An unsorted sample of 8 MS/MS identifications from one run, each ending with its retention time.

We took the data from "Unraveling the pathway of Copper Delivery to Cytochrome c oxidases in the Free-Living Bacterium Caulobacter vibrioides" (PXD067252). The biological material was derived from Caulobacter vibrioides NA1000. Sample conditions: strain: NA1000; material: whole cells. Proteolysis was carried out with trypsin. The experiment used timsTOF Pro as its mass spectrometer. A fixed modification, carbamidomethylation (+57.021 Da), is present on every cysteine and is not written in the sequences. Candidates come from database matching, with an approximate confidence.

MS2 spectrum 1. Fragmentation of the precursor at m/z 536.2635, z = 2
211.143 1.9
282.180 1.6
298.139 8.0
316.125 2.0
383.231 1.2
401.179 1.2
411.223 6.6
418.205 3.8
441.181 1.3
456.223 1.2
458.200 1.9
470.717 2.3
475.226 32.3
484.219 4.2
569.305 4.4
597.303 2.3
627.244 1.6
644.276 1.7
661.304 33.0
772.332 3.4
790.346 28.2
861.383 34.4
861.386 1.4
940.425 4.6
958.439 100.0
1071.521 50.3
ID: LPAEWGGGER (prob. 0.99)
Peak annotations:
ion	m/z
y4	418.205
y5	475.226
y6	661.304
y7	790.346
y8	861.386
y9	958.439
b2	211.143
b3	282.180
b4	411.223
b5	597.303
y4-NH3	401.179
y5-NH3	458.200
y6-NH3	644.276
y7-H2O	772.332
y9-H2O	940.425
y9-H2O++	470.717
a4	383.231
a5	569.305
precursor	1071.521
internal-PAE	298.139
internal-PAEW	484.219
Elution time: 25.8 minutes

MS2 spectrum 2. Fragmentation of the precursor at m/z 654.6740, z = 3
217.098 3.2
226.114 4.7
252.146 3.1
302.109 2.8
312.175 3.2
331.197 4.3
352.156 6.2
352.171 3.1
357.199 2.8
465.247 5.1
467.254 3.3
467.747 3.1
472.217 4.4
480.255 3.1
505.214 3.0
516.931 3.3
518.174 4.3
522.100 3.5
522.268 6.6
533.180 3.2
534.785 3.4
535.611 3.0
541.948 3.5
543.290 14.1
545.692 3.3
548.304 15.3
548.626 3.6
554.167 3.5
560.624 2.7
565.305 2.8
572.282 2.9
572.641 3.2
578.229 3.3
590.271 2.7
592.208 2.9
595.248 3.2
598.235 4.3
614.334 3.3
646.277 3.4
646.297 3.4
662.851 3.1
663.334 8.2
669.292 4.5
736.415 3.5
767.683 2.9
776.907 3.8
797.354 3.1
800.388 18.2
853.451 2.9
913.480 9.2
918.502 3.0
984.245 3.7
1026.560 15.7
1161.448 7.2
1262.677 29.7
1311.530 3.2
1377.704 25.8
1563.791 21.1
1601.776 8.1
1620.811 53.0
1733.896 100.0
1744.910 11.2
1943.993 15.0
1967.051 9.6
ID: EVLGWDVHLLHDVHHR (prob. 0.99)
Peak annotations:
ion	m/z
y2	312.175
y4	548.304
y5	663.334
y6	800.388
y7	913.480
y8	1026.560
y10	1262.677
y11	1377.704
y12	1563.791
y13	1620.811
y14	1733.896
y5-NH3	646.297
internal-DVHL	465.247
internal-LGWD	472.217
Elution time: 38.7 minutes

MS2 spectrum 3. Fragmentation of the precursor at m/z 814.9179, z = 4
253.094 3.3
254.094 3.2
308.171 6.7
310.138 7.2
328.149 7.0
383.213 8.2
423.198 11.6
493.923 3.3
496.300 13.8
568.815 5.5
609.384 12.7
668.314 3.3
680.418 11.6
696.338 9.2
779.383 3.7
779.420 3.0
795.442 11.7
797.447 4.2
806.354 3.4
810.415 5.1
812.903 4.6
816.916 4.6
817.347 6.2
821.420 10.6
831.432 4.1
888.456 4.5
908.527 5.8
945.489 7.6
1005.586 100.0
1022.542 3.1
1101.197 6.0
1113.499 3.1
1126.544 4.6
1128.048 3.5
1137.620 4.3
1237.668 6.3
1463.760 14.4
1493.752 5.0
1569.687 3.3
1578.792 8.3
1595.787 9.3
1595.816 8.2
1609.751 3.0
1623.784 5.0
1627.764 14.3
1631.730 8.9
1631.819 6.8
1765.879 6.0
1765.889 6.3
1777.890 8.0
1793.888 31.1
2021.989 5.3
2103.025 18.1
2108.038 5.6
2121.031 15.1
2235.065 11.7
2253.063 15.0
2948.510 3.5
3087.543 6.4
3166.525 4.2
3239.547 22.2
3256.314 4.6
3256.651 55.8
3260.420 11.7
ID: VAHDPSTLTVKEDTTPTPETMPLDALIAHR (prob. 0.99)
Peak annotations:
ion	m/z
y3	383.213
y4	496.300
y5	609.384
y6	680.418
y7	795.442
y8	908.527
y9	1005.586
y10++	568.815
y11	1237.668
y13	1463.760
y15++	831.432
y19	2108.038
y26+++	945.489
b3	308.171
b4	423.198
b8	821.420
b15	1595.787
b17	1793.888
b20	2121.031
b21++	1126.544
b17-H2O++	888.456
b20-H2O	2103.025
b21-NH3	2235.065
a17	1765.889
precursor-H2O++++	810.415
precursor	3256.651
internal-HD	253.094
internal-TPE-H2O	310.138
internal-TPE	328.149
Elution time: 39.6 minutes

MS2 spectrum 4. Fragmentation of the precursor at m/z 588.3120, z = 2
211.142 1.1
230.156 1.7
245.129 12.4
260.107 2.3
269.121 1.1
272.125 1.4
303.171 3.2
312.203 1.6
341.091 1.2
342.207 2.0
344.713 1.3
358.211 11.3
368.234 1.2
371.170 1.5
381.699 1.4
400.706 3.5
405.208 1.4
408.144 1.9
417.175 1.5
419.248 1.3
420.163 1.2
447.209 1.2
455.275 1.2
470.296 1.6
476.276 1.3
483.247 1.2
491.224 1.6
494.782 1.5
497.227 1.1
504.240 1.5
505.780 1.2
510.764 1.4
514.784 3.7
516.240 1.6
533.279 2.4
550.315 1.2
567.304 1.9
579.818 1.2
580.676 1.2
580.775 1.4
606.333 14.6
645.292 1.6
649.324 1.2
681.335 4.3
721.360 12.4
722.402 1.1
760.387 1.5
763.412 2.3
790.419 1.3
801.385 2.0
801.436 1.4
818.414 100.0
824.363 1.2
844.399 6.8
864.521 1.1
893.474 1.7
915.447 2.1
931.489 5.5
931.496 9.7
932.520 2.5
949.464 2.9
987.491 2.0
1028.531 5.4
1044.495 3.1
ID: FPLPDGFVQR (prob. 0.99)
Peak annotations:
ion	m/z
y5	606.333
y6	721.360
y7	818.414
y8	931.496
b2	245.129
b3	358.211
y7-NH3	801.385
y7-H2O++	400.706
internal-PL	211.142
internal-PDGF	417.175
internal-PDGFV	516.240
Elution time: 39.3 minutes

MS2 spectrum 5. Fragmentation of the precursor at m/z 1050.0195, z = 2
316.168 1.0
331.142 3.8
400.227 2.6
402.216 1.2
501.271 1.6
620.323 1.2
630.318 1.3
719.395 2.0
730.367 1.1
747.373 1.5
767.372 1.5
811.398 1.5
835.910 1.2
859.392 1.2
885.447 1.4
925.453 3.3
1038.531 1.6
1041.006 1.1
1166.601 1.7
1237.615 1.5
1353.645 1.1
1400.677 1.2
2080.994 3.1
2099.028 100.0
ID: WSGVAFVDAGAIGTHETPQR (prob. 0.99)
Peak annotations:
ion	m/z
y3	400.227
y4	501.271
y5	630.318
y6	767.372
y8	925.453
y9	1038.531
y11	1166.601
y12	1237.615
b3	331.142
b7	747.373
precursor-H2O++	1041.006
precursor	2099.028
Elution time: 36.9 minutes

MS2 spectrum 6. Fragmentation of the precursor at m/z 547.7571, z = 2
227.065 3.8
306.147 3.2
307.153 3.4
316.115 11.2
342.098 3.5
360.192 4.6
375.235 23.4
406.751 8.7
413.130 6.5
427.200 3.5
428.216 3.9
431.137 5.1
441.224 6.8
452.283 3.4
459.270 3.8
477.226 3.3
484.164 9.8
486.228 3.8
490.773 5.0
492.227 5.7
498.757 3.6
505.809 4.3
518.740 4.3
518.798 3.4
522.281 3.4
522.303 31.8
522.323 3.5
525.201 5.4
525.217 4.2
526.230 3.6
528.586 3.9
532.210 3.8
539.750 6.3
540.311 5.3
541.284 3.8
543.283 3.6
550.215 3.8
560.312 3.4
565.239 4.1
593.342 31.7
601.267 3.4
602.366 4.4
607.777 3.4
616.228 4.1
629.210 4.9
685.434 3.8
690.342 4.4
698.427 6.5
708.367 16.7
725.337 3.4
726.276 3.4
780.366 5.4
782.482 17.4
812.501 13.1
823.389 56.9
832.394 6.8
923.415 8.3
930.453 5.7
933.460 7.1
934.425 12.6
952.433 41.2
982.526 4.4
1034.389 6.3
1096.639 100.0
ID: AAEDDAFSLR (prob. 0.99)
Peak annotations:
ion	m/z
y3	375.235
y4	522.303
y5	593.342
y6	708.367
y7	823.389
y8	952.433
y8-H2O	934.425
b5-H2O	484.164
internal-AFS	306.147
internal-AED	316.115
internal-AEDD	431.137
Elution time: 29.4 minutes

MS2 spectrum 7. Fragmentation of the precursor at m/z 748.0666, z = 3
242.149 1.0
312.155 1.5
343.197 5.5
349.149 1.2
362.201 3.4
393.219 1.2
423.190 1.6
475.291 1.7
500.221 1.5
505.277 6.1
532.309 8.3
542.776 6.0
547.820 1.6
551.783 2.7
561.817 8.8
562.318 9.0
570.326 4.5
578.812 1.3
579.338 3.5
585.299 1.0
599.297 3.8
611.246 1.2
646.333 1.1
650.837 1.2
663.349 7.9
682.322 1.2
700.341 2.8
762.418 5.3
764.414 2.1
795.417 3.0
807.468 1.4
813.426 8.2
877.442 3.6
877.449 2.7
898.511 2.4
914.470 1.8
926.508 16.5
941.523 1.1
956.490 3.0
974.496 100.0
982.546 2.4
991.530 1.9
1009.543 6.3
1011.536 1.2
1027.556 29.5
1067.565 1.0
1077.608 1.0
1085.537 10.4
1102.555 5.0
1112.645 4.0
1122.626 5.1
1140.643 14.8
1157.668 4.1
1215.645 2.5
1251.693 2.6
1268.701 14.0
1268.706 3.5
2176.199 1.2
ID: SNFLHTLITLQPDVMGLSQK (prob. 0.99)
Peak annotations:
ion	m/z
y3	362.201
y4	475.291
y5	532.309
y6	663.349
y7	762.418
y8	877.442
y9	974.496
y10	1102.555
y10++	551.783
y11	1215.645
b3	349.149
b5	599.297
b6	700.341
b7	813.426
b8	926.508
b9	1027.556
b10	1140.643
b11	1268.701
y9-H2O	956.490
y10-NH3	1085.537
y10-H2O++	542.776
b7-H2O	795.417
b9-H2O	1009.543
b9-H2O++	505.277
b10-H2O	1122.626
b10-H2O++	561.817
a8	898.511
a10	1112.645
internal-LQ	242.149
internal-PDV	312.155
internal-TLQ	343.197
b10-H2O++ isotope	562.318
Elution time: 45.6 minutes

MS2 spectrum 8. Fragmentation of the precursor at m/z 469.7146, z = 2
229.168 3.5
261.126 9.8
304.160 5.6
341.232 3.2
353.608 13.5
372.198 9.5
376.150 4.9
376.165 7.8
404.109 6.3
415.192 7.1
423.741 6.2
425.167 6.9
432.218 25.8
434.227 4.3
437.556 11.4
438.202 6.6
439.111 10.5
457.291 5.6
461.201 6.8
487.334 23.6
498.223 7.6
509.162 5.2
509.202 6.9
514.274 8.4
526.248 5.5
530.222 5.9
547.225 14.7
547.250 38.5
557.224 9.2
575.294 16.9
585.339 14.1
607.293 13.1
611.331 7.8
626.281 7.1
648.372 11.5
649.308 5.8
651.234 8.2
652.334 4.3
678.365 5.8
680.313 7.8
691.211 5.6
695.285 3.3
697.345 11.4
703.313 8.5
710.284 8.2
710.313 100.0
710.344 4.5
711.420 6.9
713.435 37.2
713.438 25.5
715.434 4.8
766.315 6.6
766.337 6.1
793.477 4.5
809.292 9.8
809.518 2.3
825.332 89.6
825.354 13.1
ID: LDYDQER (prob. 0.99)
Peak annotations:
ion	m/z
y2	304.160
y3	432.218
y4	547.250
y5	710.313
y6	825.332
y3-NH3	415.192
y4-NH3	530.222
precursor-NH3++	461.201
Elution time: 16.7 minutes